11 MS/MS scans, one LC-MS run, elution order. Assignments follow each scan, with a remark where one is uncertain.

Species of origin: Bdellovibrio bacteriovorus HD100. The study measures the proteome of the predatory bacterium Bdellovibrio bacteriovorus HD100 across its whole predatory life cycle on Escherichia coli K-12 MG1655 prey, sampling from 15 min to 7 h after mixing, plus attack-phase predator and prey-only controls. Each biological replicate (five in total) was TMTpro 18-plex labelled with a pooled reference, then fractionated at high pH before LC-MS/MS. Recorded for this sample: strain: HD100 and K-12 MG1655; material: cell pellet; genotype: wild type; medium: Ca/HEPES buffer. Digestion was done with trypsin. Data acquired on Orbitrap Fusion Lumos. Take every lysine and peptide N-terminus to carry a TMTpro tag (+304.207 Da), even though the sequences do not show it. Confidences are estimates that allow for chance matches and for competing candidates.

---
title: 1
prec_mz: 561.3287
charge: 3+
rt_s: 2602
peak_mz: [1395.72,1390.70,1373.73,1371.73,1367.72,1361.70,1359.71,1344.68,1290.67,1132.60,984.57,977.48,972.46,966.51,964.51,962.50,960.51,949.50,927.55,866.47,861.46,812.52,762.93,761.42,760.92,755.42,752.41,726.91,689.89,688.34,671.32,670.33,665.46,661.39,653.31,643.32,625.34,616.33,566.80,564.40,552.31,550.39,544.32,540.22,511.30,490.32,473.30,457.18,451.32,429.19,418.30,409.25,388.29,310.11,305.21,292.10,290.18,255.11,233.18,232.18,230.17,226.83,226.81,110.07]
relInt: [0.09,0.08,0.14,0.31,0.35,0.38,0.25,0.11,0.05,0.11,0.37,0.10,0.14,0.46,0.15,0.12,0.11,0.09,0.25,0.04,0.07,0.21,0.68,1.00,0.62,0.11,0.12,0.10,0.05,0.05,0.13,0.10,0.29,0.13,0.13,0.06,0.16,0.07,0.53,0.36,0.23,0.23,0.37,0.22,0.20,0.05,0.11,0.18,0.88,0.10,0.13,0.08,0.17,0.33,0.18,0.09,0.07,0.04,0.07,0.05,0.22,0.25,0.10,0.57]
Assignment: LQDREADVK
Match confidence: fairly confident
Chemical formula: C60[13C]14H126N16[15N]4O23
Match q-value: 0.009
Taxon: Bdellovibrio bacteriovorus
Observed mass: 1680.964 Da
Fragment annotation:
m/z 305.21: tag ion
m/z 409.25: b_4++
m/z 418.30: b_1
m/z 451.32: y_1
m/z 511.30: y_6++
m/z 550.39: y_2
m/z 566.80: b_7++
m/z 616.33: b_8++
m/z 661.39: b_3
m/z 1132.60: b_7

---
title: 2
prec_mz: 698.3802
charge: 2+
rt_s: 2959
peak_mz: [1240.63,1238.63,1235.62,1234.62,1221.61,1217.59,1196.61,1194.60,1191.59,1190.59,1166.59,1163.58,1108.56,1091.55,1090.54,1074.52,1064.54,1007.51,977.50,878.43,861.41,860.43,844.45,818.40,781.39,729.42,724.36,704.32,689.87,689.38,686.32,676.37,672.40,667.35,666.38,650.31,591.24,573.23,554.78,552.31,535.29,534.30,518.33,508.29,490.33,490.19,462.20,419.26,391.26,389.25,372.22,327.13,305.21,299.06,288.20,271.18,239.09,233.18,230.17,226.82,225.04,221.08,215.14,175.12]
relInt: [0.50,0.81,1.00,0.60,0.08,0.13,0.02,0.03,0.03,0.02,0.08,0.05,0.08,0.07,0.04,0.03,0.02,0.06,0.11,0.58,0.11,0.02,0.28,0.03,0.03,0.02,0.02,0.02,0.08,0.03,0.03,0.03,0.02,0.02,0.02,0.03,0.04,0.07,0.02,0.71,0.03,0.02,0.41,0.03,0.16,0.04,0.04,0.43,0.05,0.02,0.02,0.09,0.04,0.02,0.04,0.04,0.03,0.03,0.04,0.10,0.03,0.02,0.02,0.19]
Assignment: NVPGGDYTIR
Match confidence: confident
Chemical formula: C55[13C]7H99N15[15N]2O19
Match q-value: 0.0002
Taxon: Bdellovibrio bacteriovorus
Observed mass: 1394.746 Da
Fragment annotation:
m/z 175.12: y_1
m/z 215.14: internal TI
m/z 271.18: y_2-NH3
m/z 288.20: y_2
m/z 305.21: tag ion
m/z 327.13: internal PGGD
m/z 372.22: y_3-NH3
m/z 389.25: y_3
m/z 391.26: a_1
m/z 419.26: b_1
m/z 490.19: internal PGGDY
m/z 490.33: a_2
m/z 518.33: b_2
m/z 534.30: y_4-H2O
m/z 535.29: y_4-NH3
m/z 552.31: y_4
m/z 591.24: internal PGGDYT
m/z 650.31: y_5-NH3
m/z 667.35: y_5
m/z 672.40: b_4
m/z 689.38: parent-H2O++
m/z 689.87: parent-NH3++
m/z 724.36: y_6
m/z 729.42: b_5
m/z 781.39: y_7
m/z 844.45: b_6
m/z 860.43: y_8-H2O
m/z 861.41: y_8-NH3
m/z 878.43: y_8
m/z 977.50: y_9
m/z 1007.51: b_7
m/z 1090.54: b_8-H2O
m/z 1108.56: b_8

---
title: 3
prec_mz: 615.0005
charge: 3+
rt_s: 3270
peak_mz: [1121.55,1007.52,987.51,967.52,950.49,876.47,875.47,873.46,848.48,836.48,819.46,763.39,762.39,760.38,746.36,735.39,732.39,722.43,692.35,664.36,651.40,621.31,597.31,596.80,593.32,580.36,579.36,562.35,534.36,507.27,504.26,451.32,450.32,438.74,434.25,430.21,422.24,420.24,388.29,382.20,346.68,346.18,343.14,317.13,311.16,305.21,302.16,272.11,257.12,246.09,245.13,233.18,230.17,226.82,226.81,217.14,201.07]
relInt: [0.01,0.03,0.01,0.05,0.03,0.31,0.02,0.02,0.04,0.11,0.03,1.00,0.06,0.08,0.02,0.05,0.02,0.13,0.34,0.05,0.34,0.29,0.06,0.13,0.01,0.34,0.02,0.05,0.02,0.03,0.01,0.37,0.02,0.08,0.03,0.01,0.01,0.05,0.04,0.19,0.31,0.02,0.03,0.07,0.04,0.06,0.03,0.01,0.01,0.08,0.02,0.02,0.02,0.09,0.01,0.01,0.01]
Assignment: DSNAAIMNAAEK
Match confidence: confident
Chemical formula: C65[13C]14H133N17[15N]4O26S
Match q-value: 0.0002
Taxon: Bdellovibrio bacteriovorus
Observed mass: 1841.980 Da
Fragment annotation:
m/z 217.14: internal IM-CO
m/z 245.13: internal IM
m/z 246.09: internal MN
m/z 257.12: internal NAA
m/z 305.21: tag ion
m/z 317.13: internal MNA
m/z 420.24: b_1
m/z 430.21: internal AIMN
m/z 451.32: y_1
m/z 507.27: b_2
m/z 562.35: y_2-H2O
m/z 580.36: y_2
m/z 593.32: a_3
m/z 621.31: b_3
m/z 651.40: y_3
m/z 664.36: a_4
m/z 692.35: b_4
m/z 722.43: y_4
m/z 735.39: a_5
m/z 746.36: b_5-NH3
m/z 763.39: b_5
m/z 819.46: y_5-NH3
m/z 836.48: y_5
m/z 848.48: a_6
m/z 876.47: b_6
m/z 950.49: y_6-NH3
m/z 967.52: y_6
m/z 1007.52: b_7
m/z 1121.55: b_8

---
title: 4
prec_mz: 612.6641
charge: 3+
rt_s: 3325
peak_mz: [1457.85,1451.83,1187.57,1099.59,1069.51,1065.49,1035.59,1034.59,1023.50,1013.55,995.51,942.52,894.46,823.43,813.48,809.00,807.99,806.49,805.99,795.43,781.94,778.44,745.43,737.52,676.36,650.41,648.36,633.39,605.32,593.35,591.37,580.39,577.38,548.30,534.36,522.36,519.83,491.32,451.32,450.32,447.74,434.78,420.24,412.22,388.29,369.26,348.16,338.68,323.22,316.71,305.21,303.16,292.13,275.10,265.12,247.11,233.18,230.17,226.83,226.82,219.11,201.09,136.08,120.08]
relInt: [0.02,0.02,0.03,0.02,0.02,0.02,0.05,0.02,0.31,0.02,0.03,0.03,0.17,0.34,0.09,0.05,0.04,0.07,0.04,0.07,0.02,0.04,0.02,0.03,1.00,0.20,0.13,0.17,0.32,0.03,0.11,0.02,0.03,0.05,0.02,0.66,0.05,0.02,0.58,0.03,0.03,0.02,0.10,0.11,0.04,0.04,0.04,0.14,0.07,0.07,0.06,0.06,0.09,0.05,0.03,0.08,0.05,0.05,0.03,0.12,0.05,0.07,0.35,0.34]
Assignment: DQGAFAEYQAK
Match confidence: confident
Chemical formula: C70[13C]14H128N16[15N]4O25
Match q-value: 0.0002
Taxon: Bdellovibrio bacteriovorus
Observed mass: 1834.970 Da
Fragment annotation:
m/z 120.08: imm. F
m/z 136.08: imm. Y
m/z 201.09: internal AE
m/z 219.11: internal AF
m/z 292.13: internal YQ
m/z 305.21: tag ion
m/z 348.16: internal FAE
m/z 420.24: b_1
m/z 451.32: y_1
m/z 522.36: y_2
m/z 548.30: b_2
m/z 605.32: b_3
m/z 633.39: y_3-NH3
m/z 648.36: a_4
m/z 650.41: y_3
m/z 676.36: b_4
m/z 795.43: a_5
m/z 813.48: y_4
m/z 823.43: b_5
m/z 894.46: b_6
m/z 942.52: y_5
m/z 995.51: a_7
m/z 1013.55: y_6
m/z 1023.50: b_7

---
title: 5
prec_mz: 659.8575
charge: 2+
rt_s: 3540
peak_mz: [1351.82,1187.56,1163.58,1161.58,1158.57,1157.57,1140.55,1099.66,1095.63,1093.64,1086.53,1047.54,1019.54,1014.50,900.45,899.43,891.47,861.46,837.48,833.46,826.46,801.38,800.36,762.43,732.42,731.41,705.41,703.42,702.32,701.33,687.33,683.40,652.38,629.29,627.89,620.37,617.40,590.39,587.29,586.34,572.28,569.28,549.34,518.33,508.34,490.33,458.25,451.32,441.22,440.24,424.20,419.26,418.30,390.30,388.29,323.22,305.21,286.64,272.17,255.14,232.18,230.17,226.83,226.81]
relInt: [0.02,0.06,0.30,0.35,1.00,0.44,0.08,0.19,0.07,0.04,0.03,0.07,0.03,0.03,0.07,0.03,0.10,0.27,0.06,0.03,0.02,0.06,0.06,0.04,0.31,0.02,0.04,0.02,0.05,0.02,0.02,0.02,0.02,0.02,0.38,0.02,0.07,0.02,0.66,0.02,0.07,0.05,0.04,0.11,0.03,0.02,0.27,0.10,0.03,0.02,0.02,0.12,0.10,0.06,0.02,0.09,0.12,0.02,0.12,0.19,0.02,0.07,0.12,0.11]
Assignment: NVVDEWPR
Match confidence: confident
Chemical formula: C53[13C]7H92N14[15N]2O17
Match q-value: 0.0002
Taxon: Bdellovibrio bacteriovorus
Observed mass: 1317.700 Da
Fragment annotation:
m/z 255.14: y_2-NH3
m/z 272.17: y_2
m/z 305.21: tag ion
m/z 419.26: b_1
m/z 441.22: y_3-NH3
m/z 458.25: y_3
m/z 490.33: a_2
m/z 518.33: b_2
m/z 569.28: y_4-H2O
m/z 587.29: y_4
m/z 617.40: b_3
m/z 702.32: y_5
m/z 732.42: b_4
m/z 833.46: a_5
m/z 861.46: b_5
m/z 900.45: y_7
m/z 1019.54: a_6
m/z 1047.54: b_6

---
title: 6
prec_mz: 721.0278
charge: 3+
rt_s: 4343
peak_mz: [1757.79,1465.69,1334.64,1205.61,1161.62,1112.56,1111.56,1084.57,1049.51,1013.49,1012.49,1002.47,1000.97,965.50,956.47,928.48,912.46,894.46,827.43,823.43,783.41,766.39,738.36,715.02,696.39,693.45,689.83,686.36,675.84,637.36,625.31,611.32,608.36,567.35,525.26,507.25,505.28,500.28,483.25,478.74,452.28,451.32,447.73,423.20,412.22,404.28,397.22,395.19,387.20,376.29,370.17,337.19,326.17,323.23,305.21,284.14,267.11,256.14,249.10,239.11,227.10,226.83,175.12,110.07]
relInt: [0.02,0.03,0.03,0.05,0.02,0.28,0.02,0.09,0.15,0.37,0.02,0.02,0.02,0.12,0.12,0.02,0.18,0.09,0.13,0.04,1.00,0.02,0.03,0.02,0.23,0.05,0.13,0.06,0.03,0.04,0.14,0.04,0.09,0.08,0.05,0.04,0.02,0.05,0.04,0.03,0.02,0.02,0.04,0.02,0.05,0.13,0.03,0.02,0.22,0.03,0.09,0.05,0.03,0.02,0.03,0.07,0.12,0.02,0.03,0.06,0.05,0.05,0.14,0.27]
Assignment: VYEMEGVHEPWIPDR
Match confidence: confident
Chemical formula: C92[13C]7H146N22[15N]2O28S
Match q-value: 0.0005
Taxon: Bdellovibrio bacteriovorus
Observed mass: 2160.062 Da
Fragment annotation:
m/z 110.07: imm. H
m/z 175.12: y_1
m/z 227.10: internal EP
m/z 239.11: internal HE-CO
m/z 249.10: internal HE-H2O
m/z 256.14: internal PW-CO
m/z 267.11: internal HE
m/z 284.14: internal PW
m/z 305.21: tag ion
m/z 326.17: internal IPD
m/z 370.17: y_3-NH3
m/z 376.29: a_1
m/z 387.20: y_3
m/z 397.22: internal PWI
m/z 404.28: b_1
m/z 423.20: internal EGVH
m/z 483.25: y_4-NH3
m/z 500.28: y_4
m/z 525.26: y_8++
m/z 567.35: b_2
m/z 625.31: b_8++
m/z 686.36: y_5
m/z 689.83: b_9++
m/z 696.39: b_3
m/z 715.02: parent-H2O+++
m/z 738.36: b_10++
m/z 766.39: y_6-NH3
m/z 783.41: y_6
m/z 827.43: b_4
m/z 912.46: y_7
m/z 928.48: a_5
m/z 956.47: b_5
m/z 1013.49: b_6
m/z 1049.51: y_8
m/z 1084.57: a_7
m/z 1112.56: b_7
m/z 1205.61: y_10
m/z 1334.64: y_11
m/z 1465.69: y_12
m/z 1757.79: y_14

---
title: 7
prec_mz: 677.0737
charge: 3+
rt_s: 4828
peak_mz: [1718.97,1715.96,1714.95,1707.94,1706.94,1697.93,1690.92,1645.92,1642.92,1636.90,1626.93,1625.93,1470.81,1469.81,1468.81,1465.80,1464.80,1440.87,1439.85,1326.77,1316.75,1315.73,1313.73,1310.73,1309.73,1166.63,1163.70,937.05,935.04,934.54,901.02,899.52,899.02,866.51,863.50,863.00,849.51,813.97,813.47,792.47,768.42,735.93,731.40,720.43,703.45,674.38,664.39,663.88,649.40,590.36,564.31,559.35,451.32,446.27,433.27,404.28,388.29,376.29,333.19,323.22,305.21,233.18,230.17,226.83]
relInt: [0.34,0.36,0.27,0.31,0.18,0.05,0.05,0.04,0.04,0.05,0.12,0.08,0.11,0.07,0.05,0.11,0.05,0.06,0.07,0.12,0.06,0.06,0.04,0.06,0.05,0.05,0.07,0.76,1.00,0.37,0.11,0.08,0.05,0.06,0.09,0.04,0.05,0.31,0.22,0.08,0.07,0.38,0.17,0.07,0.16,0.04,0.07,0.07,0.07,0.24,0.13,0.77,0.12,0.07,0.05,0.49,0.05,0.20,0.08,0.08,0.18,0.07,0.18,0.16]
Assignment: VWIYKGDILSAR
Match confidence: confident
Chemical formula: C83[13C]14H155N19[15N]4O23
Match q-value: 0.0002
Taxon: Bdellovibrio bacteriovorus
Observed mass: 2028.199 Da
Fragment annotation:
m/z 305.21: tag ion
m/z 333.19: y_3
m/z 376.29: a_1
m/z 404.28: b_1
m/z 446.27: y_4
m/z 559.35: y_5
m/z 590.36: b_2
m/z 663.88: y_9++
m/z 664.39: y_9++ M+1
m/z 674.38: y_6
m/z 703.45: b_3
m/z 720.43: y_10++
m/z 731.40: y_7
m/z 735.93: b_7++
m/z 768.42: internal YKGD
m/z 792.47: b_8++
m/z 813.47: y_11++
m/z 813.97: y_11++ M+1
m/z 866.51: b_4
m/z 1163.70: y_8
m/z 1309.73: y_9-NH3
m/z 1310.73: y_9-NH3 M+1
m/z 1326.77: y_9
m/z 1439.85: y_10
m/z 1625.93: y_11
m/z 1626.93: y_11 M+1

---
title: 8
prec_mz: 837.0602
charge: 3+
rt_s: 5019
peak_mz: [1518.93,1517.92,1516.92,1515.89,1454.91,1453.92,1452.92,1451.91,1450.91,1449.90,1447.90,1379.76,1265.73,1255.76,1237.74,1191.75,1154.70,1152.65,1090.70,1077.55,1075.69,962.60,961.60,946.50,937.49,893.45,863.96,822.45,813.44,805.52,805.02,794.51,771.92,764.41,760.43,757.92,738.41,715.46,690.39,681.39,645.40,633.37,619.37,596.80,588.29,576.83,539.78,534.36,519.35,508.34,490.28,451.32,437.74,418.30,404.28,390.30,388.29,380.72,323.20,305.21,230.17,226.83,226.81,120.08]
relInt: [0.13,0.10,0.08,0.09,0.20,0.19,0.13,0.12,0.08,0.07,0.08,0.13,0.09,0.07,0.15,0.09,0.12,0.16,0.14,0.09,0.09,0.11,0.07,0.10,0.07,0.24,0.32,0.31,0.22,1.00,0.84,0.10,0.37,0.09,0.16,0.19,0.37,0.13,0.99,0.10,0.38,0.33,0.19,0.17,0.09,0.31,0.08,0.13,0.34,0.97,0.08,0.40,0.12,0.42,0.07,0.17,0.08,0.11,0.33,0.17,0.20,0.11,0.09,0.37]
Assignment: SGDTVEMEMFNAQGESIFGR
Match confidence: tentative
Observed mass: 2508.159 Da
Fragment annotation:
m/z 120.08: imm. F
m/z 305.21: tag ion
m/z 764.41: b_5
m/z 893.45: b_6
Likely also present: FRPYVGAGINYTTFFDNGFNDHGK [z=4] - y_1 451.32, y_2 508.34, y_3 645.40, y_4 760.43, b_8 1152.65, b_9 1265.73

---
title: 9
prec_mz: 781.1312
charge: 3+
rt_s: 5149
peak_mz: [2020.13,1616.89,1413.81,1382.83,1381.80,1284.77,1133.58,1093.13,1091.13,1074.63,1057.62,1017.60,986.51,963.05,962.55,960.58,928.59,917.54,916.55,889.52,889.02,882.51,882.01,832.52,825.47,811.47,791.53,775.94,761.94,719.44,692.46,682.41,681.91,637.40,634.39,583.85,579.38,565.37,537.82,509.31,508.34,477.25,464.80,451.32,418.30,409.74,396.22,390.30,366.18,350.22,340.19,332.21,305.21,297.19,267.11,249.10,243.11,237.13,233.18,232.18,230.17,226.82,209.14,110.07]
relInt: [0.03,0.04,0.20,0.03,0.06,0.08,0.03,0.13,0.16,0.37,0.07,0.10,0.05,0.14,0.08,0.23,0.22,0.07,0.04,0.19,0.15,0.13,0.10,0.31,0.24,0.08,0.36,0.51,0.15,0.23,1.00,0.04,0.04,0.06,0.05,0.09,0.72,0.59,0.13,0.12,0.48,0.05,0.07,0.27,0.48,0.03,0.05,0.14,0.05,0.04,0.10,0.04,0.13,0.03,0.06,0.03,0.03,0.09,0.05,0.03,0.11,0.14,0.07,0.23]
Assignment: IFPGIQGGPLEHVIAGK
Match confidence: confident
Chemical formula: C97[13C]14H179N23[15N]4O27
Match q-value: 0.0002
Taxon: Bdellovibrio bacteriovorus
Observed mass: 2340.372 Da
Fragment annotation:
m/z 110.07: imm. H
m/z 209.14: internal HV-CO
m/z 237.13: internal HV
m/z 243.11: internal QGG
m/z 249.10: internal EH-H2O
m/z 267.11: internal EH
m/z 305.21: tag ion
m/z 340.19: internal PLE
m/z 350.22: internal HVI
m/z 366.18: internal EHV
m/z 390.30: a_1
m/z 396.22: internal PGIQ
m/z 418.30: b_1
m/z 451.32: y_1
m/z 464.80: y_6++
m/z 477.25: internal PLEH
m/z 508.34: y_2
m/z 565.37: b_2
m/z 579.38: y_3
m/z 634.39: y_9++
m/z 682.41: y_11-H2O++
m/z 692.46: y_4
m/z 719.44: b_4
m/z 775.94: b_12++
m/z 791.53: y_5
m/z 825.47: b_13++
m/z 832.52: b_5
m/z 882.01: b_14++
m/z 882.51: b_14++ M+1
m/z 889.02: y_15++
m/z 889.52: y_15++ M+1
m/z 917.54: b_15++
m/z 928.59: y_6
m/z 960.58: b_6
m/z 962.55: y_16++
m/z 963.05: y_16++ M+1
m/z 1017.60: b_7
m/z 1074.63: b_8
m/z 1284.77: b_10
m/z 1381.80: y_11
m/z 1413.81: b_11

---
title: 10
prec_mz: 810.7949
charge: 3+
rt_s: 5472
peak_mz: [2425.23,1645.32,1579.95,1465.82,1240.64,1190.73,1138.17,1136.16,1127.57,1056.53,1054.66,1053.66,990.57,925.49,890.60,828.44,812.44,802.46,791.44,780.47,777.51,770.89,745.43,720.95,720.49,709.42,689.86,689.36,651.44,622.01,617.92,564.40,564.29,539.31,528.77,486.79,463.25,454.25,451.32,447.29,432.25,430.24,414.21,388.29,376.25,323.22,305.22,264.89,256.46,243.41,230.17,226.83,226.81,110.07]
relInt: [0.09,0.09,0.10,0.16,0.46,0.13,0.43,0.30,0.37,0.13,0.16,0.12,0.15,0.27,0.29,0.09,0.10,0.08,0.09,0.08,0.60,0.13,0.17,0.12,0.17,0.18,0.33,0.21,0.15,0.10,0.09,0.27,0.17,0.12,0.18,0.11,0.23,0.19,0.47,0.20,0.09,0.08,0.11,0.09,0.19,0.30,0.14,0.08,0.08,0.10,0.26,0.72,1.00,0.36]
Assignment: YAGLSEMALHYIGGVLK
Match confidence: confident
Chemical formula: C100[13C]14H182N22[15N]4O29S
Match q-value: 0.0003
Taxon: Bdellovibrio bacteriovorus
Observed mass: 2429.363 Da
Fragment annotation:
m/z 110.07: imm. H
m/z 305.22: tag ion
m/z 451.32: y_1
m/z 539.31: b_2
m/z 564.40: y_2
m/z 689.36: b_10++
m/z 689.86: b_10++ M+1
m/z 709.42: b_4
m/z 720.49: y_4
m/z 770.89: b_11++
m/z 777.51: y_5
m/z 890.60: y_6
m/z 925.49: b_6
m/z 1053.66: y_7
m/z 1056.53: b_7
m/z 1127.57: b_8
m/z 1190.73: y_8
m/z 1240.64: b_9

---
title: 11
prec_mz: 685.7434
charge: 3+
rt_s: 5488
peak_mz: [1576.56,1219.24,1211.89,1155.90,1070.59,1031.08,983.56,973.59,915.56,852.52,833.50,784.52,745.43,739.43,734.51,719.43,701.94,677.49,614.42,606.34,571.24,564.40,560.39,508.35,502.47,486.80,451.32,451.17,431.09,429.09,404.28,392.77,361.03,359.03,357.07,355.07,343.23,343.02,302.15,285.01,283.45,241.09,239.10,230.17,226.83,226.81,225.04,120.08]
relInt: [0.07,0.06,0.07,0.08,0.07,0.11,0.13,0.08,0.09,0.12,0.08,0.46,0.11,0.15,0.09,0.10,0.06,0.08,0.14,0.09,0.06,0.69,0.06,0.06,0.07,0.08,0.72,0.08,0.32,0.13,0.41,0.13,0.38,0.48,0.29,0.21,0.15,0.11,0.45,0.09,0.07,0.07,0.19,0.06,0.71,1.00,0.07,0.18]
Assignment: VPLAVMGFDSGILK
Match confidence: confident
Chemical formula: C83[13C]14H161N17[15N]4O24S
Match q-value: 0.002
Taxon: Bdellovibrio bacteriovorus
Observed mass: 2054.208 Da
Fragment annotation:
m/z 120.08: imm. F
m/z 404.28: b_1
m/z 451.17: internal MGFD
m/z 451.32: y_1
m/z 564.40: y_2
m/z 614.42: b_3
m/z 677.49: y_3
m/z 734.51: y_4
m/z 784.52: b_5
m/z 915.56: b_6